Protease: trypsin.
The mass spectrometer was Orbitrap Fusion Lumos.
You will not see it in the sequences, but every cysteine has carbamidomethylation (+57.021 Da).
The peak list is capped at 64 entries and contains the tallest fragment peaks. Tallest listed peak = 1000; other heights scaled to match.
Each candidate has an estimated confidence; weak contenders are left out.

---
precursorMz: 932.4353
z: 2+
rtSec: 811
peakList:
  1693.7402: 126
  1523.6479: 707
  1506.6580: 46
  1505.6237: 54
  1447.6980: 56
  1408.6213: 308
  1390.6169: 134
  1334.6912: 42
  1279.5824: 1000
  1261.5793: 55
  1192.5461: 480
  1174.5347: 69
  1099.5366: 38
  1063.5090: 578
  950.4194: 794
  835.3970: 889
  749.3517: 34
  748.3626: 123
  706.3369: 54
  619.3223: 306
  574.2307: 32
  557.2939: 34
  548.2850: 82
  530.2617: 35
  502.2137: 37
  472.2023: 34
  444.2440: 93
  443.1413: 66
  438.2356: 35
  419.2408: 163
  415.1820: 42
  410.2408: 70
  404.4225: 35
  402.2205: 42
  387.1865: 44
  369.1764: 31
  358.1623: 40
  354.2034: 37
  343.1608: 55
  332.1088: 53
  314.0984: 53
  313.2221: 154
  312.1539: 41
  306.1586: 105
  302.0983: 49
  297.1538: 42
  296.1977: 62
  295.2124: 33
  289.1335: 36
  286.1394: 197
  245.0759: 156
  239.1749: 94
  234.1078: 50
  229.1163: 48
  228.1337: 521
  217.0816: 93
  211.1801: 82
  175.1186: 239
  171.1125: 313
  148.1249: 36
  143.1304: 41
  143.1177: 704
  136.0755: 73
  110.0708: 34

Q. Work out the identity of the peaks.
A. 175.1186 (y1 +R) | 306.1586 (y2 +M) | 419.2408 (y3 +L) | 548.2850 (y4 +E) | 619.3223 (y5 +A) | 748.3626 (y6 +E) | 835.3970 (y7 +S) | 950.4194 (y8 +D) | 1063.5090 (y9 +L) | 1192.5461 (y10 +E) | 1279.5824 (y11 +S) | 1408.6213 (y12 +E) | 1523.6479 (y13 +D) | 1693.7402 (y15 +GL) | 171.1125 (b2 +GI) | 228.1337 (b3 +G) | 289.1335 (y2-NH3) | 402.2205 (y3-NH3) | 1174.5347 (y10-H2O) | 1261.5793 (y11-H2O) | 1390.6169 (y12-H2O) | 438.2356 (b5-H2O) | 143.1177 (a2) | 217.0816 (ES internal) | 229.1163 (LD internal) | 245.0759 (DE internal) | 286.1394 (GLD internal) | 314.0984 (DES-H2O internal) | 332.1088 (DES internal) | 358.1623 (LDE internal) | 415.1820 (GLDE internal)

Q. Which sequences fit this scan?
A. GIGLDESELDSEAELMR
Posterior probability: 0.99
Other candidates: n/a

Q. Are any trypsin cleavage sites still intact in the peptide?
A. No.